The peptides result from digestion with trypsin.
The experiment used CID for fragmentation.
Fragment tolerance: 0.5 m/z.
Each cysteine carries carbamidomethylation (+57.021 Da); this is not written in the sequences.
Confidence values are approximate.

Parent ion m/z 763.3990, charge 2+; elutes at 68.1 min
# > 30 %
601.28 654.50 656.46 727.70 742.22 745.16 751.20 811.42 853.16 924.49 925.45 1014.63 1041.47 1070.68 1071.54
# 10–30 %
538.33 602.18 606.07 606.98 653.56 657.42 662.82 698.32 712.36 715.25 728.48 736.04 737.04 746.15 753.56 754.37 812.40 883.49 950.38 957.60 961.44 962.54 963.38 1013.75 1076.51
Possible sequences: {"CVDNILPLPEDLK": "probable, 90%"}
PTMs: only the fixed ones; Molecular formula: C67H112N16O22S; Calculated mass: 1524.7858 Da; Share of listed intensity explained: 17%; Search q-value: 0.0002; Order taken from the database: C1-I5, P7-L8, P9-K13
Peak annotations:
* 601.28 = y5
* 602.18 = b5
* 698.32 = b6-NH3
* 715.25 = b6
* 754.37 = p-H2O^2
* 811.42 = y7
* 924.49 = y8